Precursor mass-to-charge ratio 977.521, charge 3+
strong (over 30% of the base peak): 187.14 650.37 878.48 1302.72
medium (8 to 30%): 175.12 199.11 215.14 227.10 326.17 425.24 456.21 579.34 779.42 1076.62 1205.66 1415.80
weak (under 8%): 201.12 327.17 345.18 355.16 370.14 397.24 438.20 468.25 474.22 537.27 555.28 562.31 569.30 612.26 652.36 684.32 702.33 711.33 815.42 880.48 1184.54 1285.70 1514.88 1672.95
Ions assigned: y_1 +R at 175.12, y_5 at 579.34, y_6 +A at 650.37, y_7 +E at 779.42, y_8 +V at 878.48, y_10 +VV at 1076.62, y_11 +E at 1205.66, y_12 +P at 1302.72, y_13 +L at 1415.80, y_14 +V at 1514.88, y_16 +GT at 1672.95, b_2 +TI at 215.14, b_5 +SN[Deamidated]G at 474.22, y_5-NH3 at 562.31, y_12-NH3 at 1285.70, b_5-H2O at 456.21, b_6-H2O at 569.30, a_2 at 187.14, int PE-CO at 199.11, int IS at 201.12, int PE at 227.10, int PEV at 326.17, int PEVV at 425.24
Candidates, best first: {"TISN[Deamidated]GLTVELNDGTVLPEVVVEAPLGHR": 0.85}
Matched intensity: 84%; Protein match: 2-methylcitrate dehydratase, mitochondrial (MMYC01_202071, A0A175WBA4); Organism: Madurella mycetomatis; Measured neutral mass: 2929.541 Da

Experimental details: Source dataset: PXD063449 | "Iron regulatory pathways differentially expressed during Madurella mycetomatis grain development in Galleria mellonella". Species of origin: Madurella mycetomatis. The sample: strain: MM55; material: mycelia; treatment: iron limitation; time: 7 days; medium: iron-deplete yeast nitrogen base with glucose and glutamine, pH 6.5; extract: SDS lysate, FASP tryptic digest. Proteolysis: trypsin. Instrument = Q Exactive; fragmentation = HCD.